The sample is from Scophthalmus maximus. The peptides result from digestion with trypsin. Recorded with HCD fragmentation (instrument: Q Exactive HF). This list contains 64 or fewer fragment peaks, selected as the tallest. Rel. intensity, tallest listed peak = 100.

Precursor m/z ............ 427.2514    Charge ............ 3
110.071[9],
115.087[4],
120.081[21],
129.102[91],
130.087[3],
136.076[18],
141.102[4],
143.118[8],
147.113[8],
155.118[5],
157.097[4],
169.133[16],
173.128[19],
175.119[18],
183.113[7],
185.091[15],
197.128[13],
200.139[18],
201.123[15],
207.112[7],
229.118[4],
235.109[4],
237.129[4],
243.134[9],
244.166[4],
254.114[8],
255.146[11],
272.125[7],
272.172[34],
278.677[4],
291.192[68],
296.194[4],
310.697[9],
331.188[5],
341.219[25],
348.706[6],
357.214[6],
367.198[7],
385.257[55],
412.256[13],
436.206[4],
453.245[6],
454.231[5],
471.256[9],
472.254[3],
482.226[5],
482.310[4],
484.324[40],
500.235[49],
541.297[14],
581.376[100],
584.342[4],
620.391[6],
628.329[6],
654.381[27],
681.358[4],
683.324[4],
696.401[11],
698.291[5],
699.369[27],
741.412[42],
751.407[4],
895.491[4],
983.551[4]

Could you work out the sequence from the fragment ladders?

The precursor, m/z 427.2514 with charge state 3+, has neutral mass 1278.732 Da.

The y ions, taken from the C-terminus, build up from water plus a proton (19.018):
y1 175.119: +156.101 = R
y2 272.172: +97.053 = P
y3 385.257: +113.085 = L/I
y4 484.324: +99.067 = V
y5 581.376: +97.052 = P
y6 696.401: +115.025 = D
y 983.551: +287.150 = a gap that fits M + R (order open)
Last y -> MH+ (whole peptide): 296.19 = a stretch that the mass alone does not identify

With a proton (1.007) as the starting point, the b ladder from the N-terminus reads:
b2 200.139: +199.132 = a gap that fits A + K (order open)
b 471.256: +271.117 = a gap that fits D + R (order open)
b 584.342: +113.086 = L/I
b 699.369: +115.027 = D
b 895.491: +196.122 = a gap that fits P + V (order open)
Gap between the last b ion and the whole peptide (MH+, less water): 366.24 = a stretch that the mass alone does not identify

Across the two ladders, b 200.139 to the complement of y 983.551: 97.06 = P
Across the two ladders, b 471.256 to the complement of y 983.551: 174.06 = perhaps S + S

Together the steps give [199.132 Da]P[174.06 Da]LDPVLPR, with each open stretch written as its mass. L is written for L/I.

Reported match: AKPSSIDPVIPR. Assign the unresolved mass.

199.132 = AK (calculated 199.132)
174.06 = SS (calculated 174.064)
Calculated mass 1278.730 Da; observed 1278.732 Da.

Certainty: 98%
Ion assignments:
157.10,PS-CO internal
169.13,PV-CO internal
173.13,SI-CO internal
175.12,y1
183.11,b2-NH3
185.09,PS internal
197.13,PV internal
200.14,b2
201.12,SI internal
229.12,ID internal
254.11,PSS-H2O internal
255.15,y2-NH3
272.13,PSS internal
272.17,y2
291.19,y5^2+
348.71,y6^2+
367.20,b4-NH3
385.26,y3
453.25,b5-H2O
454.23,b5-NH3
471.26,b5
484.32,y4
500.24,PSSID internal
581.38,y5
584.34,b6
681.36,b7-H2O
696.40,y6
699.37,b7
895.49,b9
983.55,y9